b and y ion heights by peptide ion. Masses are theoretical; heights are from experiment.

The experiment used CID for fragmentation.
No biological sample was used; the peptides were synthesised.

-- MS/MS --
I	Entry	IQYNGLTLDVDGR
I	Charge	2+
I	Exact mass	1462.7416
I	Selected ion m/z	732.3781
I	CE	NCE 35
m/z, Height %, ion
232.140, 6.06, y2+
242.150, 15.09, b2+
347.167, 7.60, y3+
388.201, 0.86, y7++
405.213, 6.71, b3+
446.236, 10.48, y4+
473.254, 0.31, y9++
519.256, 4.60, b4+
530.275, 0.55, y10++
561.263, 32.25, y5+
576.278, 3.98, b5+
611.807, 9.66, y11++
674.347, 26.95, y6+
675.836, 12.62, y12++
689.362, 17.69, b6+
775.394, 60.64, y7+
790.409, 6.19, b7+
888.479, 12.43, y8+
903.493, 11.68, b8+
945.500, 25.54, y9+
1018.520, 8.54, b9+
1059.543, 29.91, y10+
1117.589, 6.42, b10+
1222.606, 100.00, y11+
1232.616, 11.48, b11+
1289.637, 0.61, b12+
1350.665, 0.57, y12+

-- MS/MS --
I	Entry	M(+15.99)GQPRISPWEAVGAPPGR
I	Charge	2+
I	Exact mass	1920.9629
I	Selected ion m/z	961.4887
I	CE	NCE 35
m/z, Height %, ion
329.193, 3.67, y3+
333.123, 6.75, b3+
426.246, 46.07, y4+
427.230, 10.31, y9++
430.175, 4.02, b4+
497.283, 8.94, y5+
520.270, 7.97, y10++
535.266, 2.17, b9++
554.305, 13.57, y6+
586.277, 6.98, b5+
612.312, 2.82, y12++
635.306, 7.17, b11++
653.373, 10.92, y7+
699.361, 16.52, b6+
713.351, 10.09, b13++
724.410, 100.00, y8+
746.905, 6.06, y14++
786.393, 19.26, b7+
795.431, 28.37, y15++
797.396, 33.47, b15++
853.453, 17.07, y9+
859.460, 15.64, y16++
874.433, 10.15, b17++
883.445, 8.23, b8+
887.971, 35.21, y17++
1039.532, 7.39, y10+
1069.525, 5.04, b9+
1136.585, 29.49, y11+
1198.567, 33.57, b10+
1223.617, 29.71, y12+
1269.604, 11.90, b11+
1336.701, 19.85, y13+
1368.673, 8.33, b12+
1425.694, 6.08, b13+
1492.802, 0.79, y14+
1496.731, 47.46, b14+
1593.784, 1.14, b15+
1690.837, 0.42, b16+
1774.935, 2.62, y17+

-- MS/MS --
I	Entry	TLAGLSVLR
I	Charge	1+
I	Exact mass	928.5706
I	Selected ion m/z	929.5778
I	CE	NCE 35
m/z, Height %, ion
286.176, 5.89, b3+
288.203, 17.60, y2+
343.198, 18.37, b4+
387.271, 35.45, y3+
456.282, 61.18, b5+
474.303, 49.05, y4+
543.314, 34.72, b6+
587.388, 49.19, y5+
642.382, 52.78, b7+
644.409, 67.09, y6+
715.446, 100.00, y7+
755.466, 31.49, b8+
828.530, 51.42, y8+

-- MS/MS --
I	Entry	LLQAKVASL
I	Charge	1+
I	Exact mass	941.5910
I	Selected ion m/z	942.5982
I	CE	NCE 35
m/z, Height %, ion
355.234, 9.59, b3+
389.239, 0.13, y4+
426.271, 17.81, b4+
517.334, 7.97, y5+
554.366, 18.86, b5+
588.372, 7.76, y6+
653.434, 85.06, b6+
716.430, 5.94, y7+
724.472, 100.00, b7+
811.504, 72.56, b8+
829.514, 3.49, y8+

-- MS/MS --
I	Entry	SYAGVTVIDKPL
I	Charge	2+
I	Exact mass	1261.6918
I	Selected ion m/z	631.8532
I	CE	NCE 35
m/z, Height %, ion
229.155, 49.22, y2+
251.103, 5.88, b2+
322.140, 4.77, b3+
357.250, 13.35, y3+
379.161, 4.09, b4+
393.242, 0.20, y7++
471.287, 0.68, y9++
472.277, 22.01, y4+
478.230, 21.63, b5+
506.806, 7.10, y10++
517.779, 2.06, b10++
566.306, 9.52, b11++
579.277, 13.84, b6+
585.361, 51.03, y5+
588.337, 1.69, y11++
678.346, 18.84, b7+
684.429, 18.26, y6+
785.477, 56.49, y7+
791.430, 14.23, b8+
884.545, 5.02, y8+
906.457, 14.12, b9+
941.567, 14.17, y9+
1012.604, 20.17, y10+
1034.552, 100.00, b10+
1131.604, 0.32, b11+

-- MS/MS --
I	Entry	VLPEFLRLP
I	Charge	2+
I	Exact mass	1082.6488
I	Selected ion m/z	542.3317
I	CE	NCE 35
m/z, Height %, ion
213.160, 2.56, b2+
229.155, 1.37, y2+
436.255, 100.00, y7++
439.255, 2.29, b4+
484.800, 8.74, b8++
498.340, 10.86, y4+
586.324, 2.14, b5+
645.408, 2.19, y5+
774.451, 1.15, y6+
855.509, 1.88, b7+
871.504, 5.71, y7+
968.593, 3.21, b8+
984.588, 0.49, y8+

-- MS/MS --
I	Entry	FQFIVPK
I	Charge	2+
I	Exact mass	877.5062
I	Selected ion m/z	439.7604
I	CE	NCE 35
m/z, Height %, ion
147.113, 1.17, y1+
244.166, 21.23, y2+
276.134, 46.51, b2+
343.234, 8.83, y3+
366.226, 1.97, y6++
423.203, 8.74, b3+
456.318, 8.26, y4+
536.287, 5.77, b4+
603.386, 100.00, y5+
635.355, 12.99, b5+
731.445, 4.32, y6+
732.408, 2.75, b6+

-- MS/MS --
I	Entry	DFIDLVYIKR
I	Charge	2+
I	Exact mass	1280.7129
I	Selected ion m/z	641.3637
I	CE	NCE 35
m/z, Height %, ion
263.103, 33.42, b2+
303.214, 10.37, y2+
339.719, 0.02, y5++
376.187, 12.96, b3+
396.261, 12.29, y6++
416.298, 17.61, y3+
491.214, 32.03, b4+
554.308, 0.41, b9++
579.361, 96.19, y4+
604.298, 24.06, b5+
678.430, 74.37, y5+
703.366, 14.69, b6+
791.514, 60.99, y6+
866.429, 8.50, b7+
906.541, 100.00, y7+
979.513, 5.20, b8+
1019.625, 24.62, y8+
1107.609, 0.21, b9+
1166.693, 0.02, y9+

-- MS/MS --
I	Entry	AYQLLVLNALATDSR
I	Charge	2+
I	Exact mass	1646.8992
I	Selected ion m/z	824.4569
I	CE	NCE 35
m/z, Height %, ion
235.108, 0.14, b2+
262.151, 18.16, y2+
363.166, 4.25, b3+
377.178, 13.72, y3+
424.217, 0.09, y8++
476.250, 7.97, b4+
478.226, 40.26, y4+
530.293, 1.27, y10++
549.263, 100.00, y5+
589.334, 21.51, b5+
643.377, 2.44, y12++
662.347, 33.06, y6+
688.403, 50.29, b6+
707.407, 5.32, y13++
733.384, 20.03, y7+
801.487, 42.63, b7+
847.427, 62.45, y8+
915.530, 8.62, b8+
960.511, 52.73, y9+
986.567, 39.55, b9+
1059.579, 36.87, y10+
1099.651, 82.37, b10+
1170.688, 47.68, b11+
1172.663, 11.85, y11+
1271.736, 16.86, b12+
1285.747, 3.85, y12+
1386.763, 5.07, b13+
1413.806, 0.33, y13+
1473.795, 2.98, b14+

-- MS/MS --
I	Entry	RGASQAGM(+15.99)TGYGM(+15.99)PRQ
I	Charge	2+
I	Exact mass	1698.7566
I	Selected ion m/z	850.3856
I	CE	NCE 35
m/z, Height %, ion
285.167, 5.15, b3+
372.199, 7.12, b4+
400.230, 38.23, y3+
500.258, 15.98, b5+
547.266, 6.26, y4+
571.295, 19.63, b6+
604.287, 8.67, y5+
628.316, 29.35, b7+
650.774, 6.10, b13++
699.300, 2.00, b14++
708.306, 17.31, y13++
743.824, 21.91, y14++
767.350, 42.04, y6+
772.335, 38.28, y15++
775.352, 63.38, b8+
824.372, 60.69, y7+
876.399, 22.06, b9+
925.420, 18.01, y8+
933.421, 33.40, b10+
1072.455, 6.88, y9+
1096.484, 31.81, b11+
1129.476, 6.16, y10+
1153.505, 22.16, b12+
1200.514, 23.27, y11+
1300.541, 100.00, b13+
1328.572, 6.46, y12+
1415.604, 6.38, y13+
1543.663, 24.62, y15+

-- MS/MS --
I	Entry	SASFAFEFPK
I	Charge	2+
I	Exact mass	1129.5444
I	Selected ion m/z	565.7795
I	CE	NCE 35
m/z, Height %, ion
159.076, 0.44, b2+
244.166, 19.03, y2+
246.108, 9.73, b3+
334.176, 0.16, y5++
369.695, 0.41, y6++
391.234, 50.98, y3+
393.177, 5.40, b4+
443.229, 2.91, y7++
464.214, 28.47, b5+
486.745, 38.33, y8++
520.277, 27.54, y4+
522.263, 3.87, y9++
611.282, 10.47, b6+
667.345, 98.58, y5+
738.382, 100.00, y6+
740.325, 33.96, b7+
885.451, 38.26, y7+
887.393, 28.30, b8+
972.483, 63.43, y8+
984.446, 4.98, b9+
1043.520, 0.48, y9+